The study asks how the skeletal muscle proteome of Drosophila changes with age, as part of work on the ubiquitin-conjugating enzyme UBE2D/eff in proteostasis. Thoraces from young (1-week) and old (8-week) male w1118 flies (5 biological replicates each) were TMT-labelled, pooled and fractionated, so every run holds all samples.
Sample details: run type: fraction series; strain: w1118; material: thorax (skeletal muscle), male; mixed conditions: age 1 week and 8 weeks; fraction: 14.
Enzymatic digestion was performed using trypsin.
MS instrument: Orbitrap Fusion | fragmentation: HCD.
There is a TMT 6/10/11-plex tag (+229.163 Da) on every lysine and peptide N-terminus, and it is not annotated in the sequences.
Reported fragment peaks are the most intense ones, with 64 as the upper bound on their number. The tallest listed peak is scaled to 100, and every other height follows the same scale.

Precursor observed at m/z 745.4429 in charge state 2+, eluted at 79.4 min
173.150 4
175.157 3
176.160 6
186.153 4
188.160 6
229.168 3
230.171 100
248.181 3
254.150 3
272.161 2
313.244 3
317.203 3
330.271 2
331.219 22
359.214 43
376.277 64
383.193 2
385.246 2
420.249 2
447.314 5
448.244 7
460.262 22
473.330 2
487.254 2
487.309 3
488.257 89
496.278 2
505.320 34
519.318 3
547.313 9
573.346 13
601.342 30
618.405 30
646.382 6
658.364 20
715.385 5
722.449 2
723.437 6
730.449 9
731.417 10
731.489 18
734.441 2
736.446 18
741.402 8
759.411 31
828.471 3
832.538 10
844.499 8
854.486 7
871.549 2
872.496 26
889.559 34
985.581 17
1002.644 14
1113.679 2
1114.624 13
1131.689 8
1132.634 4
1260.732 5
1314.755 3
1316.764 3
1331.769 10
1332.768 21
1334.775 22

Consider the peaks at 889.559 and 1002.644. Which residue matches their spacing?
The spacing comes out at 113.085. That corresponds to leucine or isoleucine (L/I), residue mass 113.084.

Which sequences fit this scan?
{"EEIGTLLEK": "probable"}

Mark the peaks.
230.171 = intact tag; 488.257 = b2; 376.277 = y1; 359.214 = b1; 889.559 = y6; 505.320 = y2; 759.411 = b5; 618.405 = y3; 601.342 = b3; 872.496 = b6; 460.262 = a2; 331.219 = a1; 658.364 = b4; 736.446 = precursor-H2O++; 731.489 = y4; 985.581 = b7; 1002.644 = y7; 573.346 = a3; 1114.624 = b8; 832.538 = y5; 731.417 = a5; 1131.689 = y8; 741.402 = b5-H2O; 844.499 = a6; 854.486 = b6-H2O; 254.150 = int IGT-H2O; 487.309 = y2-H2O; 272.161 = int IGT; 871.549 = y6-H2O; 1113.679 = y8-H2O; 385.246 = int IGTL